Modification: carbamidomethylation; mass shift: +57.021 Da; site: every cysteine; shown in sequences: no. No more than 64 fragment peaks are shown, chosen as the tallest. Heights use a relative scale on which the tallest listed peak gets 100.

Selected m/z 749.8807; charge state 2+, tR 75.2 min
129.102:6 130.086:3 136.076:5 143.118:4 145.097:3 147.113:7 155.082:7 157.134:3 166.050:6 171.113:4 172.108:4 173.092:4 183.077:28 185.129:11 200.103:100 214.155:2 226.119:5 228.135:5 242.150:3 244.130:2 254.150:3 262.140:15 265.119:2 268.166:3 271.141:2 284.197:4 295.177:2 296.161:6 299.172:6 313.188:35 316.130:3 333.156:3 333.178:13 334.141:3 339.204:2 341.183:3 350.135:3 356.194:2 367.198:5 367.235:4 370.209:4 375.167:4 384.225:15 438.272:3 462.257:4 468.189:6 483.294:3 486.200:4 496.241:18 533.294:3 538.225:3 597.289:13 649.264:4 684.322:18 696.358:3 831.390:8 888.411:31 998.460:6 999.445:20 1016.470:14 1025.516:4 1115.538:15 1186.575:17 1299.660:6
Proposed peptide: AQIAVQGFSTYADK
Match probability: 0.99
Formula: C67H103N17O22 | Calculated mass: 1497.7464 Da | Cleavages seen: 12 of 13 | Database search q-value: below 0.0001 | Observed mass: 1497.747 Da | Order not shown by the fragments: A1-Q2
Marked peaks:
147.113  y1
262.140  y2
333.178  y3
496.241  y4
597.289  y5
684.322  y6
831.390  y7
888.411  y8
1016.470  y9
1115.538  y10
1186.575  y11
1299.660  y12
200.103  b2
313.188  b3
384.225  b4
483.294  b5
129.102  y1-H2O
130.086  y1-NH3
244.130  y2-H2O
998.460  y9-H2O
999.445  y9-NH3
183.077  b2-NH3
295.177  b3-H2O
296.161  b3-NH3
367.198  b4-NH3
172.108  a2
143.118  internal-AV-CO
157.134  internal-IA-CO
171.113  internal-AV
185.129  internal-IA
214.155  internal-QI-CO
228.135  internal-VQ
242.150  internal-QI
265.119  internal-TY
284.197  internal-IAV
299.172  internal-AVQ
333.156  internal-QGF
350.135  internal-YAD
356.194  internal-AVQG
136.076  Y immonium
Probable second peptide in the scan: ATATETDLYASIDK (2+, m/z 749.87): b2 173.092, y4 462.257, y5 533.294, y6 696.358, y9 1025.516

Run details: The sample material stems from Fusobacterium nucleatum subsp. nucleatum ATCC 23726. Sample details: strain: ATCC 23726; material: cells; genome: NZ_CP028109.1. The proteins were cleaved with trypsin. The measurements used Orbitrap Fusion as the mass spectrometer and HCD for fragmentation.